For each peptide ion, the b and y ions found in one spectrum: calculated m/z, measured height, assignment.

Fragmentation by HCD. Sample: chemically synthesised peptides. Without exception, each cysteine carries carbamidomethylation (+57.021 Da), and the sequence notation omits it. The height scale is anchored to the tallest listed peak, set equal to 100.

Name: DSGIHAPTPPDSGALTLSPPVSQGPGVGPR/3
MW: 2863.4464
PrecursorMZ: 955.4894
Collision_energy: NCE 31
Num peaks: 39
175.119 2 y1
329.193 11 y3
438.714 2 b9 2+
487.241 2 b10 2+
510.231 12 b5
525.788 11 y11 2+
544.754 1 b11 2+
574.315 86 y12 2+
581.268 28 b6
582.336 5 y6
588.270 2 b12 2+
616.781 17 b13 2+
617.831 2 y13 2+
639.357 16 y7
652.299 32 b14 2+
678.321 3 b7
708.841 5 b15 2+
759.365 12 b16 2+
767.416 4 y8
779.368 35 b8
815.907 2 b17 2+
854.448 16 y9
859.423 4 b18 2+
876.421 2 b9
953.516 5 y10
1043.550 2 y22 2+
1050.569 30 y11
1088.501 10 b11
1147.622 100 y12
1175.533 4 b12
1232.554 4 b13
1234.654 42 y13
1303.591 17 b14
1347.738 9 y14
1416.675 7 b15
1448.786 8 y15
1517.723 2 b16
1630.807 2 b17
1717.839 7 b18

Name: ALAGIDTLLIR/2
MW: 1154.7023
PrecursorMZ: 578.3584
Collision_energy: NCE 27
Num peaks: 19
175.119 5 y1
185.128 50 b2
256.166 14 b3
288.203 7 y2
313.187 21 b4
401.287 10 y3
422.269 4 y7 2+
426.271 7 b5
486.298 11 y9 2+
514.371 8 y4
541.298 2 b6
542.840 4 y10 2+
615.419 18 y5
642.346 2 b7
730.446 81 y6
755.430 1 b8
843.530 16 y7
900.551 67 y8
971.588 100 y9

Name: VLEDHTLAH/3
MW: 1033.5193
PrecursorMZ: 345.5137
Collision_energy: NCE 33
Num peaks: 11
156.077 100 y1
213.160 2 b2
227.114 23 y2
289.656 11 y5 2+
340.198 8 y3
347.169 6 y6 2+
411.691 4 y7 2+
441.246 16 y4
468.233 3 y8 2+
693.331 4 y6
822.374 2 y7

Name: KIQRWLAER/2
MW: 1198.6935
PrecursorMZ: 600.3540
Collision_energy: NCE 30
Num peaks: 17
175.119 100 y1
242.186 5 b2
304.162 4 y2
370.245 2 b3
375.199 6 y3
413.258 3 b6 2+
415.735 3 y6 2+
448.777 2 b7 2+
479.764 8 y7 2+
488.283 6 y4
513.298 8 b8 2+
526.346 14 b4
536.307 9 y8 2+
674.362 22 y5
825.509 6 b6
896.547 7 b7
1025.589 51 b8

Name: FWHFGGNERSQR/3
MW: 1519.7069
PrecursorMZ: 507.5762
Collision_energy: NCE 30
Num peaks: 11
175.119 5 y1
273.659 3 y4 2+
334.155 5 b2
390.210 3 y3
423.712 1 y7 2+
452.223 32 y8 2+
471.214 12 b3
525.757 81 y9 2+
546.311 1 y4
594.287 100 y10 2+
687.327 8 y11 2+

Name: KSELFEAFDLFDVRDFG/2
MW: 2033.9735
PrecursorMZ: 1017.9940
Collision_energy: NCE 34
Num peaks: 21
216.134 10 b2
345.177 12 b3
458.261 14 b4
494.236 12 y4
593.304 100 y5
605.329 12 b5
708.331 12 y6
734.372 10 b6
805.409 10 b7
855.400 12 y7
906.944 6 b15 2+
952.477 4 b8
968.484 29 y8
1067.504 6 b9
1083.510 16 y9
1180.589 2 b10
1230.579 20 y10
1301.616 24 y11
1430.659 14 y12
1442.684 2 b12
1577.727 4 y13

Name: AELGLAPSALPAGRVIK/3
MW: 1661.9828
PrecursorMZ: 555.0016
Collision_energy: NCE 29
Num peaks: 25
147.113 3 y1
201.087 56 b2
260.197 1 y2
314.171 6 b3
370.742 11 y7 2+
371.193 6 b4
427.285 1 y8 2+
462.803 2 y9 2+
484.277 3 b5
506.319 2 y10 2+
554.846 100 y11 2+
572.388 2 y5
590.364 48 y12 2+
643.425 2 y6
646.906 14 y13 2+
675.417 73 y14 2+
731.959 61 y15 2+
740.478 62 y7
796.480 2 y16 2+
810.436 2 b9
853.562 8 y8
924.599 3 y9
1011.631 4 y10
1108.684 17 y11
1179.721 1 y12